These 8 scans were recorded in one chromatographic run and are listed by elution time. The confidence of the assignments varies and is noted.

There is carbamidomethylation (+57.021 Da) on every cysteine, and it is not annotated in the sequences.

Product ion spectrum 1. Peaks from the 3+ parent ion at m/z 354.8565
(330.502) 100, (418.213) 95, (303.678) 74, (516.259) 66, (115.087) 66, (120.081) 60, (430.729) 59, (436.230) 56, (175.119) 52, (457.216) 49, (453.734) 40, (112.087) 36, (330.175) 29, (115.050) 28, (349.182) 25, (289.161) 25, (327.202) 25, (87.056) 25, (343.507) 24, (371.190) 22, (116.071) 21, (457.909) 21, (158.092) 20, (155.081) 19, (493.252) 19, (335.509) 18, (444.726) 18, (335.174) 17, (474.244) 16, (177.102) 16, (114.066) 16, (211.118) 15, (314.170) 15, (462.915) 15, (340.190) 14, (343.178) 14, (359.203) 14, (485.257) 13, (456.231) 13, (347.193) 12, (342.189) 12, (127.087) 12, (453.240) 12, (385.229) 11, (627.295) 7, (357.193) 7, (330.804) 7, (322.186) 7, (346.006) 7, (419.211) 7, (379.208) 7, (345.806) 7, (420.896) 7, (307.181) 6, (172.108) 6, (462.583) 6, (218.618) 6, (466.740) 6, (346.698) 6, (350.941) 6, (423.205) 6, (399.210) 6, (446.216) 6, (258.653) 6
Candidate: GR[Methyl]GGDR[Methyl]GGFR [90%]
Formula: C43H71N19O13
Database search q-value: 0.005
Order not shown by the fragments: G1-R2
Peak identities:
| m/z | ion |
|---|---|
| 112.087 | imm R-NH3 |
| 120.081 | imm F |
| 158.092 | y1-NH3+ |
| 175.119 | y1+ |
| 211.118 | b2-NH3+ |
| 218.618 | y4++ |
| 303.678 | y5++ |
| 314.170 | b6++ |
| 322.186 | y2+ |
| 342.189 | b4+ |
| 349.182 | precursor-NH3+++ |
| 371.190 | b8++ |
| 379.208 | y3+ |
| 418.213 | y8++ |
| 436.230 | y4+ |
| 444.726 | b9++ |
| 457.216 | b5+ |

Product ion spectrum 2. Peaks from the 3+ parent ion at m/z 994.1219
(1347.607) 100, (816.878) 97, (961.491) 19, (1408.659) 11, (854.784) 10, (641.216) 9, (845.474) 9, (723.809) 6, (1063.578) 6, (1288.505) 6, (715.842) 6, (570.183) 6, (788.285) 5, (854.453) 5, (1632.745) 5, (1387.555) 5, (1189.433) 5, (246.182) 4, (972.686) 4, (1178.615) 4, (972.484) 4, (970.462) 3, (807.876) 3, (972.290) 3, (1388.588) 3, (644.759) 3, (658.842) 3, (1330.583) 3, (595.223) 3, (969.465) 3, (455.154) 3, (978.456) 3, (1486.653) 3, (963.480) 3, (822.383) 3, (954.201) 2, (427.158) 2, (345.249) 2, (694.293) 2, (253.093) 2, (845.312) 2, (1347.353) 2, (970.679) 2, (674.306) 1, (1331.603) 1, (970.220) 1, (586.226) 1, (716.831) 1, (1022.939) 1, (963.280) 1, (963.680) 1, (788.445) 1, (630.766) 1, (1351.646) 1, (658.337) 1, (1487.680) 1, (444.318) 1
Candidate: none found

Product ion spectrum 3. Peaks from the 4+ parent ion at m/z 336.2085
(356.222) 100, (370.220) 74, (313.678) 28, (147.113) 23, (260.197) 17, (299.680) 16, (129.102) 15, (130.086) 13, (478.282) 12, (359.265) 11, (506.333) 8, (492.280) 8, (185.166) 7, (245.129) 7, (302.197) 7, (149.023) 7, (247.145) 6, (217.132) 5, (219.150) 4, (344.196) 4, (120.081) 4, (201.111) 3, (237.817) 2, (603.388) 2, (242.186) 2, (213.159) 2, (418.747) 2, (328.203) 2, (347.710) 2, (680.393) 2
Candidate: GRGR[Dimethyl]GGGLPFVIK [40%] or GR[Dimethyl]GRGGGLPFVIK [40%]
Source protein: Histone-lysine N-methyltransferase 2B (KMT2B, Q9UMN6)
Peak identities under the best match:
| m/z | ion |
|---|---|
| 120.081 | imm F |
| 129.102 | y1-H2O+ |
| 130.086 | y1-NH3+ |
| 147.113 | y1+ |
| 185.166 | int VI-CO |
| 213.159 | int VI |
| 217.132 | int PF-CO |
| 219.150 | int FV-CO |
| 242.186 | y2-H2O+ |
| 245.129 | int PF |
| 247.145 | int FV |
| 260.197 | y2+ |
| 302.197 | y5++ |
| 313.678 | b7++ |
| 344.196 | int PFV |
| 359.265 | y3+ |
| 370.220 | b8++ |
| 418.747 | b9++ |
| 492.280 | b10++ |
| 506.333 | y4+ |
| 603.388 | y5+ |

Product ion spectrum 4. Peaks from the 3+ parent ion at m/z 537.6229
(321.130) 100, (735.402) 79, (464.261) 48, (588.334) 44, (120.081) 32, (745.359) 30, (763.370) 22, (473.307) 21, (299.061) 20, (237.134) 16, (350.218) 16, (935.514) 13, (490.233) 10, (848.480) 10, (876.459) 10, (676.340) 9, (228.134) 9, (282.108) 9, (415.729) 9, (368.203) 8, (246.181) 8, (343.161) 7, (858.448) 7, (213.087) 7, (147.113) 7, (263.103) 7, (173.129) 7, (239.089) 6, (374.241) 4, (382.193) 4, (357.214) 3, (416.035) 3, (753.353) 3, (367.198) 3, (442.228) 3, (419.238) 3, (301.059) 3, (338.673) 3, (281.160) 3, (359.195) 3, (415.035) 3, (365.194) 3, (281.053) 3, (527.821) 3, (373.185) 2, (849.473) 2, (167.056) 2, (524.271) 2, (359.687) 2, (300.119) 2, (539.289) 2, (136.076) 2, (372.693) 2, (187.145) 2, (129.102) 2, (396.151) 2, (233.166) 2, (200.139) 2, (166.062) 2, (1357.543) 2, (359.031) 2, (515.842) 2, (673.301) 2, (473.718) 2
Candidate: VHINPN[Deamidated]SLFDVQVK [98%]
Formula: C73H115N19O22
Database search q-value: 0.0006
Source protein: Glycogen phosphorylase, muscle form (PYGM, P00489)
Order not shown by the fragments: V1-H2
Peak identities:
| m/z | ion |
|---|---|
| 120.081 | imm F |
| 129.102 | y1-H2O+ |
| 147.113 | y1+ |
| 200.139 | int IN-CO |
| 213.087 | int PN[Deamidated] |
| 228.134 | int IN |
| 237.134 | b2+ |
| 246.181 | y2+ |
| 263.103 | int FD |
| 281.160 | b5++ |
| 282.108 | int PN[Deamidated]S-H2O |
| 300.119 | int PN[Deamidated]S |
| 338.673 | b6++ |
| 343.161 | int DVQ |
| 350.218 | b3+ |
| 357.214 | y3-NH3+ |
| 359.195 | y6-H2O++ |
| 359.687 | y6-NH3++ |
| 365.194 | int HIN |
| 368.203 | y6++ |
| 373.185 | b7-H2O++ |
| 374.241 | y3+ |
| 382.193 | b7++ |
| 442.228 | int DVQV |
| 464.261 | b4+ |
| 473.307 | y4+ |
| 588.334 | y5+ |
| 676.340 | b6+ |
| 735.402 | y6+ |
| 745.359 | b7-H2O+ |
| 763.370 | b7+ |
| 848.480 | y7+ |
| 858.448 | b8-H2O+ |
| 876.459 | b8+ |
| 935.514 | y8+ |

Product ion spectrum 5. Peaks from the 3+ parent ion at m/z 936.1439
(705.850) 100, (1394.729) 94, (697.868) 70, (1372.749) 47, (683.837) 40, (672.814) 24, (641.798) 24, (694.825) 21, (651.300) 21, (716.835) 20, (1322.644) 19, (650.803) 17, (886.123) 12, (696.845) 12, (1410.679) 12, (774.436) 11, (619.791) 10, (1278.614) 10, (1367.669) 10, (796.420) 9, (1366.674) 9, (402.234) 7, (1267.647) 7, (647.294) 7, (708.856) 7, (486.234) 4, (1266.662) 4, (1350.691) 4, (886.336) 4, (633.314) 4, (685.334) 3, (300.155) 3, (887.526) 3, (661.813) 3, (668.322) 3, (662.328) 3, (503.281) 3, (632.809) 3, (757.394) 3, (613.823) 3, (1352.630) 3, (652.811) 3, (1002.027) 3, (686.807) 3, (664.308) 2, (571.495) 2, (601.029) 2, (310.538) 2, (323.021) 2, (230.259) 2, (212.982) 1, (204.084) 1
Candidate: no peptide assigned

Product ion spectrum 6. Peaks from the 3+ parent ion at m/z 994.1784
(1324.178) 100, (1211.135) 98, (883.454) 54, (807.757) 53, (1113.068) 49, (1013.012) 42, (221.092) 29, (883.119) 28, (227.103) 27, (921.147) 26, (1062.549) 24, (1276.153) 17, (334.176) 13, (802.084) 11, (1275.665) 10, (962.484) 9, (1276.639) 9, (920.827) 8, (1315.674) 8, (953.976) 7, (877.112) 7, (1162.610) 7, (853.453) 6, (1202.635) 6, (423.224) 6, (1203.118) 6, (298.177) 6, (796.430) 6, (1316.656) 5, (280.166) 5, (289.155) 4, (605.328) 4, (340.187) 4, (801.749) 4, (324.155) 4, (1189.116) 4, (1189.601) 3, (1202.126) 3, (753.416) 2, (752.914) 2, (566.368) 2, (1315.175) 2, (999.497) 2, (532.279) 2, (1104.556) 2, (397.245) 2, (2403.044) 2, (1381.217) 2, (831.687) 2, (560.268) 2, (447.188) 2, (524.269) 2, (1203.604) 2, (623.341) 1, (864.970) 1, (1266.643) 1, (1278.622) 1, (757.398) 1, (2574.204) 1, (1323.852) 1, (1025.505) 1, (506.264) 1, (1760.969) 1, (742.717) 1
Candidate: GYLPEPVTVTW[Dioxidation]NSGTLTNGVRTFPSVR [40%]
Peak identities:
| m/z | ion |
|---|---|
| 221.092 | b2+ |
| 227.103 | int PE |
| 280.166 | int PVT-H2O |
| 298.177 | int PVT |
| 324.155 | int PEP |
| 334.176 | b3+ |
| 340.187 | int LPE |
| 397.245 | int PVTV |
| 423.224 | int PEPV |
| 524.269 | int PEPVT |
| 532.279 | a5+ |
| 560.268 | b5+ |
| 623.341 | int PEPVTV |
| 752.914 | y14++ |
| 753.416 | y14++ iso1 |
| 796.430 | y15++ |
| 853.453 | y16++ |
| 883.119 | y24+++ |
| 883.454 | y24+++ iso1 |
| 953.976 | y17-NH3++ |
| 962.484 | y17++ |
| 1013.012 | y18++ |
| 1062.549 | y19++ |
| 1104.556 | y20-NH3++ |
| 1113.068 | y20++ |
| 1162.610 | y21++ |
| 1202.126 | y22-H2O++ |
| 1202.635 | y22-H2O++ iso1 |
| 1211.135 | y22++ |
| 1266.643 | y23-H2O++ |
| 1275.665 | y23++ |
| 1315.175 | y24-H2O++ |
| 1315.674 | y24-NH3++ |
| 1324.178 | y24++ |

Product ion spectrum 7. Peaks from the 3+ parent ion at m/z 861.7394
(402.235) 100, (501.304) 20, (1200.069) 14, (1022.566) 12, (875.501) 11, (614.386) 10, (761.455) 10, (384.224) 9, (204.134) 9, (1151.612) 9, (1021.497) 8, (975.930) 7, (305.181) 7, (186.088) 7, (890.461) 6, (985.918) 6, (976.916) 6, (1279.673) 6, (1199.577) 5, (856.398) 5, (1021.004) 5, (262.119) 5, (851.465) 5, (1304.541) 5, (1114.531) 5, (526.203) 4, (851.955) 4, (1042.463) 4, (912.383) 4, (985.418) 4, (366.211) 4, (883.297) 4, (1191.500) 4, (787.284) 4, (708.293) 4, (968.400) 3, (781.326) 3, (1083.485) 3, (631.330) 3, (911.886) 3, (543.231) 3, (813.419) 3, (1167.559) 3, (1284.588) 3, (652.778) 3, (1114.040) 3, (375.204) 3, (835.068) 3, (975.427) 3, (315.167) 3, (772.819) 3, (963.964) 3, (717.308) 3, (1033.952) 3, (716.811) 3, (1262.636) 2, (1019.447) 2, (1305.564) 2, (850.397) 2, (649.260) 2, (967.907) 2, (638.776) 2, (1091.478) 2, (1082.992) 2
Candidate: none found

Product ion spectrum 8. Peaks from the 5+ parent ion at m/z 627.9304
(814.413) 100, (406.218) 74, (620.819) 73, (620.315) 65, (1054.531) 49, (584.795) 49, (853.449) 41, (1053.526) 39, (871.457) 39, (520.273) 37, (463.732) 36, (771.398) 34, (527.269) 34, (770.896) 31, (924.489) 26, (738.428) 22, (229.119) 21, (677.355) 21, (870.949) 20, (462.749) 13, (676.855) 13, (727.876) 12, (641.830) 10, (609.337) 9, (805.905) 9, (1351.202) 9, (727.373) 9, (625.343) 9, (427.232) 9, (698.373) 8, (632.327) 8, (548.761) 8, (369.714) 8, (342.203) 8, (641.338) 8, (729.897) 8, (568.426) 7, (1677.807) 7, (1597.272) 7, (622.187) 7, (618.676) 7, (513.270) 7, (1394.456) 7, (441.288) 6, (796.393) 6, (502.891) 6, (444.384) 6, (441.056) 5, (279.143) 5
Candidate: GGLRPGSLDAEIDLLSSTLAELNGGRGH[Oxidation]ASR [30%]
Peak identities:
| m/z | ion |
|---|---|
| 342.203 | int IDL |
| 369.714 | b8++ |
| 427.232 | b9++ |
| 462.749 | b10++ |
| 527.269 | b11++ |
| 620.819 | y12++ |
| 625.343 | b7+ |
| 632.327 | b13-H2O++ |
| 677.355 | y13++ |
| 727.876 | y14++ |
| 738.428 | b8+ |
| 771.398 | y15++ |
| 796.393 | y8-NH3+ |
| 805.905 | y16-H2O++ |
| 853.449 | b9+ |
| 871.457 | y17++ |
| 924.489 | b10+ |
| 1053.526 | b11+ |
| 1054.531 | b11+ iso1 |

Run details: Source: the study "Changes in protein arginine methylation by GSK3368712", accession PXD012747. Origin (species): Homo sapiens. Proteins were digested with trypsin. Fragmented using HCD.